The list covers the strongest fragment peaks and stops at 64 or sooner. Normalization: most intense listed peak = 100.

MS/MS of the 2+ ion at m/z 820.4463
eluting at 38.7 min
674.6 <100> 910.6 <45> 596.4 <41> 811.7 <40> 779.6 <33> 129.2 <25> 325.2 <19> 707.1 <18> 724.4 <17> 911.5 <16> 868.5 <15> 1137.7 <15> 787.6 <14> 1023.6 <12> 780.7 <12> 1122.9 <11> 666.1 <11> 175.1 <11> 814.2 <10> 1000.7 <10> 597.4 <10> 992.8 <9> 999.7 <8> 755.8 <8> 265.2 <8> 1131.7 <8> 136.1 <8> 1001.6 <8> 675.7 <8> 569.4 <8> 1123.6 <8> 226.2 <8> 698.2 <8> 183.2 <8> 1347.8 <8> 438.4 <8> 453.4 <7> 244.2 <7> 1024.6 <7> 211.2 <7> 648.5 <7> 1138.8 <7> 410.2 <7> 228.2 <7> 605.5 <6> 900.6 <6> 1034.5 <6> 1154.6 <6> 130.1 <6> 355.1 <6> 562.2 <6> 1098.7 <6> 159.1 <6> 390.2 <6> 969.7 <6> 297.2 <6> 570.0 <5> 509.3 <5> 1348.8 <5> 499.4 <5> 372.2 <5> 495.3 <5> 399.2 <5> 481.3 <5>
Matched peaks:
- 175.1: y1 +R
- 499.4: y4 +PQV
- 596.4: y5 +P
- 724.4: y6 +K
- 910.6: y8 +GE
- 1023.6: y9 +I
- 1137.7: y10 +N
- 569.4: y10^2
- 1347.8: y12 +PL
- 674.6: y12^2
- 755.8: y13^2 +Y
- 390.2: b3 +EYP
- 481.3: y4-H2O
- 372.2: b3-H2O
- 1123.6: b10-H2O
- 265.2: a2
- 811.7: p-H2O^2
- 136.1: immonium Y
- 597.4: y5 isotope
- 911.5: y8 isotope
- 1024.6: y9 isotope
- 1138.8: y10 isotope
Peptide: EYPLNIGEKPPQVR
ID confidence: 99%
PTMs: none | Elemental formula: C74H118N20O22 | Theoretical neutral mass: 1638.8730 Da | Error: +3.1 ppm | Share of listed intensity explained: 50% | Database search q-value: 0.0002 | Protein: FERM domain-containing protein 4B (Frmd4b, Q920B0) | Location: 465-478 | Observed mass: 1638.878 Da

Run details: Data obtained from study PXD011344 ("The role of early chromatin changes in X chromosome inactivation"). The biological material was derived from Mus musculus. Experimental condition: strain: TX1072 female embryonic stem cell line or derived clone; material: embryonic stem cell nuclear extract; extract: anti-FLAG immunoprecipitation, on-bead digest. The sample was digested using trypsin. Mass spectrometer Orbitrap Fusion, fragmentation HCD. Fragment tolerance: 0.5 m/z.